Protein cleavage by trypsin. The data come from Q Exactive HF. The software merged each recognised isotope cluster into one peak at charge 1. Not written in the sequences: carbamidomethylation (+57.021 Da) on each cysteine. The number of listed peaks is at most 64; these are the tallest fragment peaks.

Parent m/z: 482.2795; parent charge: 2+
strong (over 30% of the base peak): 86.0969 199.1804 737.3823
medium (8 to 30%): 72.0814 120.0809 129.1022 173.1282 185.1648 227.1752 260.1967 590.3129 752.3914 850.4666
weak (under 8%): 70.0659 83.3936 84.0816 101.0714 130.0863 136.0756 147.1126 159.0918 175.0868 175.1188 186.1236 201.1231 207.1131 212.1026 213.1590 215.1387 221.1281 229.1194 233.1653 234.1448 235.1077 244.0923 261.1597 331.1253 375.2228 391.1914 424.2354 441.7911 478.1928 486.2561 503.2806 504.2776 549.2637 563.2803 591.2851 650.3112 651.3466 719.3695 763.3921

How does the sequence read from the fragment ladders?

The precursor at m/z 482.2795 with charge 2+ has a neutral mass of 962.544 Da.

We read the y series from the C-terminus, starting from water plus a proton (19.018):
y1 147.1126: +128.0948 = K
y2 260.1967: +113.0841 = L/I
y3 375.2228: +115.0261 = D
y4 503.2806: +128.0578 = Q
y5 590.3129: +87.0323 = S
y6 737.3823: +147.0694 = F
y7 850.4666: +113.0843 = L/I
Last y -> MH+ (whole peptide): 113.09 = L/I

We match the spectrum to IIFSQDLK, calculated mass 962.544 Da. Caveat: nothing in these steps tells L from I.

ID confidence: 99%
Annotated peaks: imm. L/I (86.0969); a2 (199.1804); y6 (737.3823); b2 (227.1752); y5 (590.3129); imm. F (120.0809); y2 (260.1967); y1-H2O (129.1022); y7 (850.4666); y1 (147.1126); int(FSQD) (478.1928); int(DL-CO) (201.1231); imm. K-NH3 (84.0816); int(SQD) (331.1253); y6-H2O (719.3695); int(FS-CO) (207.1131); y3 (375.2228); y4 (503.2806); y1-NH3 (130.0863); int(IF-CO) (233.1653); int(FS) (235.1077); int(QD) (244.0923); int(IF) (261.1597); y4-NH3 (486.2561); imm. Q (101.0714); int(DL) (229.1194)